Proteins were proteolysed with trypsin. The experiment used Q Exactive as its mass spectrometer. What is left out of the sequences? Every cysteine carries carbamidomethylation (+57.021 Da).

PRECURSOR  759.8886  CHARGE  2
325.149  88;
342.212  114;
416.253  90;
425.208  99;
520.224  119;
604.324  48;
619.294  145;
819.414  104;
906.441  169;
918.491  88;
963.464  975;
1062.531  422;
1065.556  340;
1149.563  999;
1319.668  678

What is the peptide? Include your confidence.
1. AQGLSVGSSLVEEDK - 0.99

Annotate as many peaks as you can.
[(520.224, "y4"), (619.294, "y5"), (819.414, "y7"), (906.441, "y8"), (963.464, "y9"), (1062.531, "y10"), (1149.563, "y11"), (1319.668, "y13")]

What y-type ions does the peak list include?
y4, y5, y7, y8, y9, y10, y11 and y13.

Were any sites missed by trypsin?
No missed cleavages.

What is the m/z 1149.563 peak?
m/z 1149.563, ion y11, the last 11 residues (SVGSSLVEEDK), charge 1+.

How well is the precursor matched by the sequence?
Since the calculated m/z is 759.8859, the error works out to +3.5 ppm.